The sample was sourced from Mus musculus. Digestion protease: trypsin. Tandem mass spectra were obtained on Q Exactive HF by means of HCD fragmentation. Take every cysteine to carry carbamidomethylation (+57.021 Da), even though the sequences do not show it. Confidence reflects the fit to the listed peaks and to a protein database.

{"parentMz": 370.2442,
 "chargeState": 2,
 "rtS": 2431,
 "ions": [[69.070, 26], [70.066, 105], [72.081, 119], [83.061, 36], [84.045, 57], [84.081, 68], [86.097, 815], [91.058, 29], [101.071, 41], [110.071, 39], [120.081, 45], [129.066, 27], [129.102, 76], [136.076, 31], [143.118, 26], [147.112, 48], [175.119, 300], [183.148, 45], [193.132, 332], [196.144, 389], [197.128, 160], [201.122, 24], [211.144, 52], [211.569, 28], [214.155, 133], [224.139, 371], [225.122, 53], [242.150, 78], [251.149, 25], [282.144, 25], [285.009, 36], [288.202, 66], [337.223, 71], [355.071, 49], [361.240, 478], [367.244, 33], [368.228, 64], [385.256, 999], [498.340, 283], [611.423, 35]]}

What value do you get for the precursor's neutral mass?
Multiplying (m/z − 1.00728) by 2 gives a neutral mass of 738.474 Da.

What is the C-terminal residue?
Arginine [R].

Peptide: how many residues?
It has 7 residues.

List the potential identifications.
1. AGLIPIR: 98%

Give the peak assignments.
* 70.066 = P immonium
* 86.097 = L/I immonium
* 101.071 = a(2)
* 129.066 = b(2)
* 175.119 = y(1)
* 183.148 = internal IP-CO
* 211.144 = internal IP
* 214.155 = a(3)
* 224.139 = b(3)-H2O
* 242.150 = b(3)
* 288.202 = y(2)
* 337.223 = b(4)-H2O
* 361.240 = parent-H2O++
* 367.244 = y(3)-H2O
* 368.228 = y(3)-NH3
* 385.256 = y(3)
* 498.340 = y(4)
* 611.423 = y(5)

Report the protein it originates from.
S1 RNA-binding domain-containing protein 1 (Srbd1, Q497V5), residues 930 to 936.

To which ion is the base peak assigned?
The peak at m/z 385.256 is assigned to y(3), which represents the last 3 residues (PIR), charge 1+.

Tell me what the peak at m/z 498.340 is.
Identity of m/z 498.340: y(4) - the last 4 residues (IPIR), charge 1+.

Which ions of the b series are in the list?
b2 and b3.